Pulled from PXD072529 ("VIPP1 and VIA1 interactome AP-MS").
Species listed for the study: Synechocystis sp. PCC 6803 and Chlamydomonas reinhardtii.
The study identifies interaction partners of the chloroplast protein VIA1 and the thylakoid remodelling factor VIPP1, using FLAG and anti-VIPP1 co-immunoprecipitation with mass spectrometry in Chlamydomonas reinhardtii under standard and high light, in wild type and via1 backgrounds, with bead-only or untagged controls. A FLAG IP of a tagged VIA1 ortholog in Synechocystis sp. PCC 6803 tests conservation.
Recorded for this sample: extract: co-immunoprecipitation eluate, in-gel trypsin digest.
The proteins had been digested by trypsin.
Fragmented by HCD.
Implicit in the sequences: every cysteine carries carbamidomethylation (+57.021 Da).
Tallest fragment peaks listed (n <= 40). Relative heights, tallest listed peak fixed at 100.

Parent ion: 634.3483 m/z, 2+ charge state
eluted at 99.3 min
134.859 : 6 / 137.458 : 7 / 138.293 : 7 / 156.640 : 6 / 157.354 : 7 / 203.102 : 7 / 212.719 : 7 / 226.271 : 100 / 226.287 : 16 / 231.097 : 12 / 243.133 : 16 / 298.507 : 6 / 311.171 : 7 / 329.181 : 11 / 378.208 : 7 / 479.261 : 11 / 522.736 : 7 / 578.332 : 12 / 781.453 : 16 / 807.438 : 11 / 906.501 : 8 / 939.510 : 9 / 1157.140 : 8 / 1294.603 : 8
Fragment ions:
mz,ion
939.510,y9
329.181,b3
807.438,b8
906.501,b9
243.133,y2-H2O
311.171,b3-H2O
479.261,internal-PPGLN
578.332,internal-PPGLNV
Rank 1: QSLPPGLNVTEL
Match confidence: 90%
Elemental formula: C56H94N14O19
Calculated mass: 1266.6820 Da
Precursor mass error: +0.1 ppm
Protein: 60S ribosomal protein L38 (CHLRE_07g325746v5, Q8GUQ9)
Residues: 58-69
Protein's organism: Chlamydomonas reinhardtii
Observed mass: 1266.682 Da